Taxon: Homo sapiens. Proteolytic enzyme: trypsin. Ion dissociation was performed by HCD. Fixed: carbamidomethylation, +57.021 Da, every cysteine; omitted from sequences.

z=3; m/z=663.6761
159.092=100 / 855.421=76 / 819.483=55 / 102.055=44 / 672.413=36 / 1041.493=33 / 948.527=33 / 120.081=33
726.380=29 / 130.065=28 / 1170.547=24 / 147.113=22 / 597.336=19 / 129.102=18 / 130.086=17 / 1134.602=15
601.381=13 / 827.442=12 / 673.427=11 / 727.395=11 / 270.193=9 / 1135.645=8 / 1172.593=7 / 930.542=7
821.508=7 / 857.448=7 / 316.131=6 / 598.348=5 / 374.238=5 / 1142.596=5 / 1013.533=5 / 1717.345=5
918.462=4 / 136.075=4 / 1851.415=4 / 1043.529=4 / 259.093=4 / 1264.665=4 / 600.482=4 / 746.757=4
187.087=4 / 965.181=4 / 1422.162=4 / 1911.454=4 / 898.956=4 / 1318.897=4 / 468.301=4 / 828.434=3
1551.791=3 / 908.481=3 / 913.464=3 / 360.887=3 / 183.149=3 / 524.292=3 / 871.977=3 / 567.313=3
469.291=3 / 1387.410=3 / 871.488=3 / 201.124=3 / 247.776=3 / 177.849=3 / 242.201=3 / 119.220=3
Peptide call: RLPTEEEWEFAARGGLK (near certain)
Elemental formula: C89H137N25O27 | Precursor mass error: -2.6 ppm | Order taken from the database: R1-L2, P3-T4, A12-R13, G14-L16
Labelled peaks:
ion	m/z
y1	147.113
y4	374.238
y6	601.381
y7	672.413
y8	819.483
y9	948.527
y10	1134.602
b2	270.193
b4	468.301
b5	597.336
b6	726.380
b7	855.421
b8	1041.493
b9	1170.547
y1-H2O	129.102
y1-NH3	130.086
b16-NH3++	913.464
a2	242.201
int EE	259.093
int EW	316.131
imm E	102.055
imm F	120.081
imm W	159.092